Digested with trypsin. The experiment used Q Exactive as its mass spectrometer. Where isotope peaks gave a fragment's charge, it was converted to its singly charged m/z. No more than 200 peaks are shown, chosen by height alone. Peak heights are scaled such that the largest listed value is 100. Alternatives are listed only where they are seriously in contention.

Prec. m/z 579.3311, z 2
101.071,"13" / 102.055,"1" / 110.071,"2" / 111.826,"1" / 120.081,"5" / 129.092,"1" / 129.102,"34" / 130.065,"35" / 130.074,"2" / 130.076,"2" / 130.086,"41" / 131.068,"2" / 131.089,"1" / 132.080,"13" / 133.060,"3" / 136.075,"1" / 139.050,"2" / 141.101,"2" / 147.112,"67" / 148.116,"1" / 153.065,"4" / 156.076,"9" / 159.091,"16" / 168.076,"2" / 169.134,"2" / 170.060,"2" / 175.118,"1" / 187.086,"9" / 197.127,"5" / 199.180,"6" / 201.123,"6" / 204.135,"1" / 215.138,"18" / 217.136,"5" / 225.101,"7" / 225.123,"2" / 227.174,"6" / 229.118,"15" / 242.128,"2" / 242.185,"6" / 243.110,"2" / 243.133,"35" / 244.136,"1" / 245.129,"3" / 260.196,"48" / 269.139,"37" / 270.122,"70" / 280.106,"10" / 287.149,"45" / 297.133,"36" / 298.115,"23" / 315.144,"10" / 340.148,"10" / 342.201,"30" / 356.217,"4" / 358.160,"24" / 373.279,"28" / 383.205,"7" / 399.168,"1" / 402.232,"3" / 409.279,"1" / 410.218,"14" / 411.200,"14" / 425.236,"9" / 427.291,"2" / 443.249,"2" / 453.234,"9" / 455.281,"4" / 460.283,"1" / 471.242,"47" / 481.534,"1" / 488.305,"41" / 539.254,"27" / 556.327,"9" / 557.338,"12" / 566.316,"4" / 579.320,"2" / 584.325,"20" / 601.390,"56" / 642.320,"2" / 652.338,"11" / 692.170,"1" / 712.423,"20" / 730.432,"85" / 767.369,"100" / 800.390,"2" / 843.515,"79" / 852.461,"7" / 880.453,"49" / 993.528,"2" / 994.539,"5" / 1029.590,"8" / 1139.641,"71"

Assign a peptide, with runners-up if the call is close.
QWLEIDLLK (99%)

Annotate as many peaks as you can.
* 147.112 = y1
* 260.196 = y2
* 373.279 = y3
* 488.305 = y4
* 601.390 = y5
* 730.432 = y6
* 843.515 = y7
* 1029.590 = y8
* 315.144 = b2
* 129.102 = y1-H2O
* 130.086 = y1-NH3
* 242.185 = y2-H2O
* 712.423 = y6-H2O
* 297.133 = b2-H2O
* 298.115 = b2-NH3
* 410.218 = b3-H2O
* 411.200 = b3-NH3
* 539.254 = b4-H2O
* 652.338 = b5-H2O
* 767.369 = b6-H2O
* 880.453 = b7-H2O
* 993.528 = b8-H2O
* 101.071 = a1
* 287.149 = a2
* 199.180 = LL-CO internal
* 201.123 = ID-CO internal
* 215.138 = LE-CO internal
* 225.123 = LE-H2O internal
* 227.174 = LL internal
* 229.118 = ID internal
* 243.133 = LE internal
* 340.148 = EID-H2O internal
* 342.201 = IDL internal
* 356.217 = LEI internal
* 358.160 = EID internal
* 455.281 = IDLL internal
* 471.242 = LEID internal
* 102.055 = imm E
* 159.091 = imm W
* 131.089 = y1-NH3 13C
* 148.116 = y1 13C
* 244.136 = LE internal 13C

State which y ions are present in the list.
y1, y2, y3, y4, y5, y6, y7 and y8.

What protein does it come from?
Coagulation factor V (F5, P12259), residues 2121 to 2129.